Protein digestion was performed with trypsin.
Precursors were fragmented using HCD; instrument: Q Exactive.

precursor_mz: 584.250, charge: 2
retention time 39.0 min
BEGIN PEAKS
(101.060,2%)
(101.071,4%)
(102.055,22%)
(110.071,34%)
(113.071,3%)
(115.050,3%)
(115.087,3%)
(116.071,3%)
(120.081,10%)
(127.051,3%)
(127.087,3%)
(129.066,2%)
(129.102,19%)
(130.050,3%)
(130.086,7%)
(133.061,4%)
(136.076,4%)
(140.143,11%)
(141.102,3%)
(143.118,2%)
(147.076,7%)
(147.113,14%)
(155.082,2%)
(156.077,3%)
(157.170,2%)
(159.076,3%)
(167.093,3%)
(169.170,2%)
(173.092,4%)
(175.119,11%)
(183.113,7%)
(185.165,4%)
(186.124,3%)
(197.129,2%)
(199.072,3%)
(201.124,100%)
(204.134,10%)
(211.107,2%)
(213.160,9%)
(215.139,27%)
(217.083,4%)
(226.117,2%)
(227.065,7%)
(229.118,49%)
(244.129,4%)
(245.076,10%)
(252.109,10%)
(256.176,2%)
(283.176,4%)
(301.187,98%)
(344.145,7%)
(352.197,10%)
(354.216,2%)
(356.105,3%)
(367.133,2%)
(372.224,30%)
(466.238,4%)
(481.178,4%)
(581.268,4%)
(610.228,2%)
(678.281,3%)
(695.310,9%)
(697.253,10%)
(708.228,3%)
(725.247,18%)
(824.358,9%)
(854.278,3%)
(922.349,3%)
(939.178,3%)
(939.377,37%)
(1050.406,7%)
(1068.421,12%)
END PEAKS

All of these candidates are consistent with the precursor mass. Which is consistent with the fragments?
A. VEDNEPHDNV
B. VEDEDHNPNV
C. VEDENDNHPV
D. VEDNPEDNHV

C. Matched b and y ions by option: 7 for A, 7 for B, 11 for C and 6 for D.

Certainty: confident
Assigned peaks: Imm-E (102.055); Imm-H (110.071); y2-H2O+ (197.129); a2+ (201.124); b2-H2O+ (211.107); y2+ (215.139); internal ED-CO (217.083); internal ED-H2O (227.065); b2+ (229.118); internal ED (245.076); internal NH (252.109); b3+ (344.145); y3+ (352.197); internal DNH (367.133); y4+ (466.238); internal NDNH (481.178); y5+ (581.268); y6-NH3+ (678.281); y6+ (695.310); y7+ (824.358); y8-NH3+ (922.349); y8+ (939.377); b9+ (1050.406); y9+ (1068.421)